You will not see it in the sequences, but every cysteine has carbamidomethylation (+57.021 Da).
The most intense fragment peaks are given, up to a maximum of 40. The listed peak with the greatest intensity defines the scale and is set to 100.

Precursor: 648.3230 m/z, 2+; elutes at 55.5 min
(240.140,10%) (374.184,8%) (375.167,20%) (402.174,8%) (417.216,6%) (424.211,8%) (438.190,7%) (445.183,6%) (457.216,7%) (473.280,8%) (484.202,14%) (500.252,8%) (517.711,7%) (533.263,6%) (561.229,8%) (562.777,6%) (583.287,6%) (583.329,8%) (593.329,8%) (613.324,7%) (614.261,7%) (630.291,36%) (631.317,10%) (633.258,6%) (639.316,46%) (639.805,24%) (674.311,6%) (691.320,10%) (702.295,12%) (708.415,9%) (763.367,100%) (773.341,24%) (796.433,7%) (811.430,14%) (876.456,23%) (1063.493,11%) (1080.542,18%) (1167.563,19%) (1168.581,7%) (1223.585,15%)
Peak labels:
402.174	b4-H2O
533.263	b5
630.291	b6-H2O
631.317	y5-NH3
639.316	prec-H2O++
639.805	prec-NH3++
763.367	y6
876.456	y7
1063.493	y9-NH3
1080.542	y9
1167.563	y10
Likeliest peptide: QSGFLDPVNYR - fairly high, 90%
Calculated mass: 1294.6306 Da; Error: +0.7 ppm; Bond coverage: 4 of 10; Source protein: Outer membrane protein Slp (slp, P37194); Location: 98-108; Observed mass: 1294.631 Da; Order not fixed by the main ion series: G3-F4, D6-R11

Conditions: The origin of the sample is Escherichia coli. Tryptic digest of Escherichia coli proteins was fractionated by strong cation exchange (SCX) StageTips and measured on a trapped ion mobility instrument. The data serve to test a model that predicts peptide collision cross section (CCS) values. Tryptic digest of E. coli proteins, SCX StageTip fractionation, LC-MS/MS on timsTOF Pro with trapped ion mobility. Experimental condition: run type: fraction series; extract: tryptic digest, SCX StageTip fractionation; fraction: SCX fraction 2. Proteins were digested with trypsin. Data were collected on timsTOF Pro.